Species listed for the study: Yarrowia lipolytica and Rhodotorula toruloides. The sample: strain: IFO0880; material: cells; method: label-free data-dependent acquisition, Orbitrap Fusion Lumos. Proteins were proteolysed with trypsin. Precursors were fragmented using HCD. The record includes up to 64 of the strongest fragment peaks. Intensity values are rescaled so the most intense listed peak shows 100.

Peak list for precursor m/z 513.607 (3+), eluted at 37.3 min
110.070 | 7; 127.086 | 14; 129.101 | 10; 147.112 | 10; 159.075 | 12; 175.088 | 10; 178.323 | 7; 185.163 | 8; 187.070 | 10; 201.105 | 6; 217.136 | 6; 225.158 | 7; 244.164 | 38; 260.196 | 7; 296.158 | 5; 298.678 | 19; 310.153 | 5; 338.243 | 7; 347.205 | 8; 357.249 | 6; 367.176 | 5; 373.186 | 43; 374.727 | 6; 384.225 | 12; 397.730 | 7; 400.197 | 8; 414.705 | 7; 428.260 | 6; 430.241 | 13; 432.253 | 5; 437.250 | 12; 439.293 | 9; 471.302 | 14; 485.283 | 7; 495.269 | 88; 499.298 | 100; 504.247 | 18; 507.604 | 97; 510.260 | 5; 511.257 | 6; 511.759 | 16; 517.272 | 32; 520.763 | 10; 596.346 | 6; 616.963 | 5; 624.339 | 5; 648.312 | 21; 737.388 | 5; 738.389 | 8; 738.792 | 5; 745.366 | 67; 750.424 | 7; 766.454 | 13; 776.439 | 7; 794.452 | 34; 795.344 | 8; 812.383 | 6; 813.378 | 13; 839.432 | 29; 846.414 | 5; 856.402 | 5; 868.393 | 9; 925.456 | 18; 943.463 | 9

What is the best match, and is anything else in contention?
RLSAAPPTPMSPASR (almost certain)

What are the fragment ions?
127.086: b2-17(2+)
159.075: int. SA
296.158: int. PPT
298.678: b6(2+)
347.205: b7(2+)
373.186: y7(2+)
397.730: b8(2+)
414.705: y8-18(2+)
428.260: b4
430.241: y4
437.250: b9-18(2+)
471.302: a5
499.298: b5
507.604: parent-18(3+)
511.759: y10-18(2+)
517.272: y5
520.763: y10(2+)
596.346: b6
648.312: y6
745.366: y7
766.454: a8
776.439: b8-18
794.452: b8
846.414: y8
925.456: y9-18
943.463: y9

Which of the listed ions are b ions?
b4, b5, b6, b7 and b8.

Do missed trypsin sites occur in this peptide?
1, located after R1.

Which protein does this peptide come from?
BY PROTMAP: gi|472587782|gb|EMS25278.1| zinc finger, C2H2-type domain containing protein [Rhodosporidium toruloides NP11] gi|647398842|emb|CDR43076.1| RHTO0S07e07910g1_1 [Rhodosporidium toruloides] (FGENESH: predicted gene_7.259, A0A0K3CGE0, Rhodotorula toruloides), residues 825 to 839; the same sequence is also encoded elsewhere (other genes: 1).

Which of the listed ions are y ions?
y4, y5, y6, y7, y8, y9 and y10.